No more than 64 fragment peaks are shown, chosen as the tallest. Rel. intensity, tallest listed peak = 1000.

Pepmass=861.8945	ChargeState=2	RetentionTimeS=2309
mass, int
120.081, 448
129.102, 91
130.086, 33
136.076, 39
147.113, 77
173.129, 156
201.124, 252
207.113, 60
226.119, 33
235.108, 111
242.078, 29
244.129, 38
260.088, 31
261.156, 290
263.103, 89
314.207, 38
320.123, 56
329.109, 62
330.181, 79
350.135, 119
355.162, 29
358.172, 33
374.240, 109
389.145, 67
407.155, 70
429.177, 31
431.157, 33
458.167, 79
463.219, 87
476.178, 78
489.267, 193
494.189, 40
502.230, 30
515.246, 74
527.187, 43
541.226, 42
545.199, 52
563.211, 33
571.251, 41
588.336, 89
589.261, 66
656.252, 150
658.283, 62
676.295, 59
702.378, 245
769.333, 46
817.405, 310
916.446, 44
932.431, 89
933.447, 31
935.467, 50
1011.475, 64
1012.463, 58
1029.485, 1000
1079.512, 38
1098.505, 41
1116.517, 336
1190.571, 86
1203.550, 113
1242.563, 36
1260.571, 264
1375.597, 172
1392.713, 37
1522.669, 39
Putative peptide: LSFDGSSPDN(+0.98)NVDINK (prob. 95%)
Modified residues: deamidation on N10; Theoretical neutral mass: 1721.7744 Da; Share of listed intensity explained: 84%; Cleavages seen: 14 of 15; Organism: Synechocystis sp.; Observed mass: 1721.774 Da
What each peak is: 1029.485: y9+, 120.081: Imm-F, 1116.517: y10+, 817.405: y7+, 261.156: y2+, 1260.571: y12+, 201.124: b2+, 702.378: y6+, 489.267: y4+, 1375.597: y13+, 173.129: a2+, 656.252: internal-PDN(+0.98)NVD, 350.135: internal-SFD, 1203.550: y11+, 235.108: internal-SF, 374.240: y3+, 129.102: y1-H2O+, 263.103: internal-FD, 588.336: y5+, 932.431: y8+, 463.219: b4+, 330.181: b3-H2O+, 147.113: y1+, 515.246: y9++, 407.155: internal-SFDG, 589.261: b6-H2O+, 1011.475: y9-H2O+, 207.113: internal-SF-CO, 676.295: b7-H2O+, 1012.463: y9-NH3+, 320.123: internal-FDG, 541.226: internal-PDN(+0.98)NV, 1098.505: y10-H2O+, 1522.669: y14+, 244.129: y2-NH3+, 1242.563: y12-H2O+, 130.086: y1-NH3+, 260.088: internal-DGS, 502.230: b5-H2O+, 242.078: internal-DGS-H2O

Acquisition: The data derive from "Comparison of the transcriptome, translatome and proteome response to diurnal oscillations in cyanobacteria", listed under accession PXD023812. Biological source: Synechocystis sp. PCC 6803 substr. GT-I. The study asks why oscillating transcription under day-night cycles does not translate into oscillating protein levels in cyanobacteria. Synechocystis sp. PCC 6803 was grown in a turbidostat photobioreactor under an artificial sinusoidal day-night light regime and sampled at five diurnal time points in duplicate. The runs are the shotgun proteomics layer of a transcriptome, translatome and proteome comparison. Recorded for this sample: strain: PCC 6803 substrain GT-I; material: cells; medium: BG-11; setting: turbidostat photobioreactor, artificial day-night light regime, 7% CO2. Proteins were subjected to digestion with trypsin. For these measurements the instrument was Q Exactive HF and fragmentation was done by HCD.